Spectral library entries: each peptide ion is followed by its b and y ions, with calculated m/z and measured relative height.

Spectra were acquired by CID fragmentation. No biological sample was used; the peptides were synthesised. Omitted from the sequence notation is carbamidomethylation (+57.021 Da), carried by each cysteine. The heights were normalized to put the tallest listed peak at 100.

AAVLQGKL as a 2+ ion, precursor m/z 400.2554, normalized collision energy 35
132.102 : 29 "y1"
143.081 : 24 "b2"
242.150 : 48 "b3"
260.197 : 4 "y2"
279.684 : 1 "y5 2+"
317.218 : 37 "y3"
329.218 : 59 "y6 2+"
334.708 : 40 "b7 2+"
355.234 : 37 "b4"
364.737 : 7 "y7 2+"
445.277 : 48 "y4"
483.293 : 27 "b5"
540.314 : 7 "b6"
558.361 : 83 "y5"
657.429 : 77 "y6"
668.409 : 100 "b7"
728.466 : 3 "y7"

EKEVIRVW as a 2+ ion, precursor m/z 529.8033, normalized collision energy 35
205.097 : 28 "y1"
258.145 : 8 "b2"
304.166 : 8 "y2"
387.187 : 20 "b3"
401.235 : 12 "y6 2+"
427.758 : 12 "b7 2+"
460.267 : 52 "y3"
465.282 : 32 "y7 2+"
486.256 : 20 "b4"
573.351 : 76 "y4"
672.419 : 52 "y5"
755.441 : 8 "b6"
801.462 : 100 "y6"
854.509 : 20 "b7"

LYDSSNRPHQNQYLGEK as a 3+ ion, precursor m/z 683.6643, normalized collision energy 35
277.155 : 3 "b2"
333.177 : 1 "y3"
392.182 : 2 "b3"
535.754 : 2 "b9 2+"
599.784 : 2 "b10 2+"
607.302 : 2 "y10 2+"
609.324 : 2 "y5"
656.805 : 4 "b11 2+"
720.834 : 1 "b12 2+"
742.374 : 5 "y12 2+"
785.890 : 9 "y13 2+"
802.366 : 3 "b13 2+"
829.406 : 28 "y14 2+"
836.390 : 2 "b7"
851.426 : 2 "y7"
858.908 : 2 "b14 2+"
886.919 : 100 "y15 2+"
951.940 : 7 "b16 2+"
968.451 : 21 "y16 2+"
979.484 : 1 "y8"
1070.501 : 1 "b9"

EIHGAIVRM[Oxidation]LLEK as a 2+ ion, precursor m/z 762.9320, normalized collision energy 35
380.193 : 17 "b3"
389.239 : 17 "y3"
502.324 : 8 "y4"
508.251 : 25 "b5"
512.274 : 8 "b9 2+"
568.816 : 42 "b10 2+"
573.339 : 8 "y10 2+"
621.336 : 17 "b6"
625.358 : 42 "b11 2+"
641.869 : 75 "y11 2+"
649.359 : 42 "y5"
689.879 : 100 "b12 2+"
698.411 : 100 "y12 2+"
720.404 : 42 "b7"
805.460 : 17 "y6"
876.505 : 8 "b8"
904.528 : 25 "y7"
1017.612 : 17 "y8"
1023.540 : 17 "b9"
1136.625 : 25 "b10"
1145.671 : 33 "y10"
1249.708 : 42 "b11"
1378.751 : 25 "b12"

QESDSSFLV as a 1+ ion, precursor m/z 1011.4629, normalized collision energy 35
345.140 : 3 "b3"
460.167 : 7 "b4"
465.271 : 1 "y4"
547.199 : 5 "b5"
552.303 : 1 "y5"
634.231 : 7 "b6"
667.330 : 3 "y6"
754.362 : 8 "y7"
781.300 : 40 "b7"
894.384 : 100 "b8"